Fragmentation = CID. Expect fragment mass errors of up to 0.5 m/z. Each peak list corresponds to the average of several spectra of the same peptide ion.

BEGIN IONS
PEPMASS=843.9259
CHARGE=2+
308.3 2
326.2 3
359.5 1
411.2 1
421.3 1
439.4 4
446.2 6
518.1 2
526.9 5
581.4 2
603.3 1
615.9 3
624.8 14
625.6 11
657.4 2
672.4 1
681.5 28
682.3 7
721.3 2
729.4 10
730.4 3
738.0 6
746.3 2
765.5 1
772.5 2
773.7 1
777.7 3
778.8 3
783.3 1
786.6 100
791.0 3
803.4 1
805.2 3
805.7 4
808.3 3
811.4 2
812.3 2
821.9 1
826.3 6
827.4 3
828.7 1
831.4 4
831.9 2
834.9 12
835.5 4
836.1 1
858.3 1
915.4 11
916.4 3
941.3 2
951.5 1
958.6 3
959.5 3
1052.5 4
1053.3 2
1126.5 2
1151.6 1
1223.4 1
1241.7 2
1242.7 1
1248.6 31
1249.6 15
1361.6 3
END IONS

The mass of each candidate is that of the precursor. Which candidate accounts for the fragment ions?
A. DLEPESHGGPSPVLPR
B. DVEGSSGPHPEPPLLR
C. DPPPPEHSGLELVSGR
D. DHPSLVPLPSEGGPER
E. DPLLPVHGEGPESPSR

E, sequence DPLLPVHGEGPESPSR. Match counts for b and y ions: 5 for A, 5 for B, 3 for C, 5 for D and 20 for E.

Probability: 0.99
Peak annotations:
| m/z | ion |
|---|---|
| 446.2 | y_4+ |
| 672.4 | y_6+ |
| 729.4 | y_7+ |
| 915.4 | y_9+ |
| 1052.5 | y_10+ |
| 526.9 | y_10++ |
| 1248.6 | y_12+ |
| 624.8 | y_12++ |
| 1361.6 | y_13+ |
| 681.5 | y_13++ |
| 738.0 | y_14++ |
| 786.6 | y_15++ |
| 326.2 | b_3+ |
| 439.4 | b_4+ |
| 772.5 | b_7+ |
| 958.6 | b_9+ |
| 421.3 | b_4-H2O+ |
| 811.4 | b_8-H2O+ |
| 834.9 | precursor-H2O++ |
| 730.4 | y_7+ M+1 |
| 916.4 | y_9+ M+1 |
| 1053.3 | y_10+ M+1 |
| 1249.6 | y_12+ M+1 |